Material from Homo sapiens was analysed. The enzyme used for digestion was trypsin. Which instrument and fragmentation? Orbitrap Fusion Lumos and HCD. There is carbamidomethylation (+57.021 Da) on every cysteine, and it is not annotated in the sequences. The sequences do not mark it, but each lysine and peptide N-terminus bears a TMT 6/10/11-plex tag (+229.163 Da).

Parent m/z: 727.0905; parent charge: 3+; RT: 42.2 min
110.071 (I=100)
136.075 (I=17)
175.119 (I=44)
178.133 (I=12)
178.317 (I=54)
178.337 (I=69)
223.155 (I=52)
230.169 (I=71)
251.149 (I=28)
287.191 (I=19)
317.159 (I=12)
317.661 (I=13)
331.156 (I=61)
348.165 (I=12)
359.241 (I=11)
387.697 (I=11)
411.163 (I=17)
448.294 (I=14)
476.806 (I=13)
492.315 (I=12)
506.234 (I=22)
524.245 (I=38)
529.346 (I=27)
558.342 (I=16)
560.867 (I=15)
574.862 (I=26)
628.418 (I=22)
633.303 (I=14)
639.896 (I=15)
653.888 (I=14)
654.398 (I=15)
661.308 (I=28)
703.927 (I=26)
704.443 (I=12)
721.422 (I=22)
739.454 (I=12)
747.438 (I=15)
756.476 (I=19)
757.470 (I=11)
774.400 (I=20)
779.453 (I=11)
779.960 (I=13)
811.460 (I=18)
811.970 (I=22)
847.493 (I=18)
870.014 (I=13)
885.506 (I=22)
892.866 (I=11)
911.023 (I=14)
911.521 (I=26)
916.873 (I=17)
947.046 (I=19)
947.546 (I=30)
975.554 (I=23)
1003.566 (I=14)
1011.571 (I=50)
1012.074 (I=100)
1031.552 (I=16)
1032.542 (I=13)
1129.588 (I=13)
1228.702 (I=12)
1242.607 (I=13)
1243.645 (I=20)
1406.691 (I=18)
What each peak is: {"175.119": "y1 +R", "359.241": "y3 +LA", "558.342": "y5 +AQ", "774.400": "y7 +SE", "1031.552": "y10 +GTV", "870.014": "y15^2", "947.046": "y17^2 +PG", "287.191": "b1 +G", "448.294": "b5^2", "476.806": "b6^2 +G", "574.862": "b8^2 +PV", "653.888": "b10^2 +GT", "811.460": "b13^2 +VSE", "911.023": "b15^2 +AQ", "721.422": "precursor-17^3", "230.169": "tag ion", "911.521": "b15^2 13C", "947.546": "y17^2 13C"}
Candidate peptides:
1) GPGPKGPVGTVSEAQLAR - firm, 99%
Theoretical neutral mass: 2178.2526 Da
Error: -1.4 ppm
Matched intensity: 26%
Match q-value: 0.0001
Protein match: Myoferlin (MYOF, Q9NZM1)
Protein positions: 163-180
Species: Homo sapiens
Measured neutral mass: 2178.250 Da
Order not shown by the fragments: P2-G3, P4-K5, P7-V8, G9-T10, S12-E13, A14-Q15, L16-A17